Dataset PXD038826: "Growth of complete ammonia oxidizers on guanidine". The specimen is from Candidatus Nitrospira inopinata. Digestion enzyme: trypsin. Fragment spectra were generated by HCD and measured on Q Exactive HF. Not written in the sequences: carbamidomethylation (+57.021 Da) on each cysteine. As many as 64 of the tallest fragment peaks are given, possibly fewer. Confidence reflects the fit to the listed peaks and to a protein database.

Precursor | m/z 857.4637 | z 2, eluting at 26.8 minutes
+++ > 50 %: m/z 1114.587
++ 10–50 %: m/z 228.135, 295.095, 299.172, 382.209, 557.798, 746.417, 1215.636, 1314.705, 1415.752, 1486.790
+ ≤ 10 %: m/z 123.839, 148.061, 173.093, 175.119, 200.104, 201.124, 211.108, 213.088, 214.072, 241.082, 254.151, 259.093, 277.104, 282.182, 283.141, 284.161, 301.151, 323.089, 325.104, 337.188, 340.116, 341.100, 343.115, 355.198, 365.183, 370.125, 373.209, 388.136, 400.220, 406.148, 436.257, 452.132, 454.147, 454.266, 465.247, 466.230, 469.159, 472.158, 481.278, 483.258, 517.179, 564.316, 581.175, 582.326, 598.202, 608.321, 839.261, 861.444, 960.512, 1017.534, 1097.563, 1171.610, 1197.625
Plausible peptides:
#1 VQATVTPGVDQTTQLR (almost certain)
PTMs: none | Elemental formula: C72H124N22O26 | Calculated mass: 1712.9057 Da | Bonds covered: 11 of 15 | Protein: Uncharacterized protein (NITINOP_3201, A0A0S4KXT7) | Protein's organism: Candidatus Nitrospira | Order taken from the database: V1-Q2, Q11-T12, T13-L15
Labelled peaks:
  173.093 internal AT
  175.119 y1
  200.104 internal QA
  201.124 internal TV
  211.108 b2-NH3
  228.135 b2
  254.151 internal PGV
  283.141 internal QAT-H2O
  299.172 b3
  301.151 internal QAT
  355.198 internal VTPG
  373.209 internal ATVT
  382.209 b4-H2O
  400.220 b4
  481.278 b5-H2O
  557.798 y10++
  582.326 b6-H2O
  608.321 y11++
  746.417 y6
  861.444 y7
  960.512 y8
  1017.534 y9
  1097.563 y10-NH3
  1114.587 y10
  1197.625 b12
  1215.636 y11
  1314.705 y12
  1415.752 y13
  1486.790 y14